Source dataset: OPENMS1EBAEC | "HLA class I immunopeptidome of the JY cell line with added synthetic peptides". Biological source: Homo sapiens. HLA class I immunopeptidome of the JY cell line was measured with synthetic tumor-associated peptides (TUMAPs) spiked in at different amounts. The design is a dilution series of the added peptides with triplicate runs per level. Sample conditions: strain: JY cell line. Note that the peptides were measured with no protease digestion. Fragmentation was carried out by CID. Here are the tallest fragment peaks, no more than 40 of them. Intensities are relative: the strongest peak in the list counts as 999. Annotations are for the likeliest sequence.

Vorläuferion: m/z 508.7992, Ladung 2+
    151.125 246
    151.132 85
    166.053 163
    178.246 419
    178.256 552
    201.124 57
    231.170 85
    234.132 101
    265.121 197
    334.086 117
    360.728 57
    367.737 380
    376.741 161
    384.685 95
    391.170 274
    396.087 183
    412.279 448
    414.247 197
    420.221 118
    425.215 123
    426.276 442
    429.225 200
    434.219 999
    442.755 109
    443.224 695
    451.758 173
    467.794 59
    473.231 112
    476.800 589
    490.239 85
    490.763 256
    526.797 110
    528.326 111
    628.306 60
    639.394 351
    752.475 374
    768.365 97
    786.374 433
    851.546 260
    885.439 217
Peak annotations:
166.053	y1 +M[Oxidation]
265.121	y2 +V
414.247	b4
639.394	b6 +PK
752.475	b7 +L
376.741	b7++
851.546	b8 +V
426.276	b8++
201.124	y2-CH4SO
367.737	b7-H2O++
476.800	p-CH4SO++
Shortlist:
* RVASPKLVM[Oxidation] (0.98)
Backbone bonds with an ion: 4 of 8
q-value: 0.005
Protein: RNA-splicing ligase RtcB homolog (RTCB, Q9Y3I0)
Organism: Homo sapiens
Order taken from the database: R1-S4, P5-K6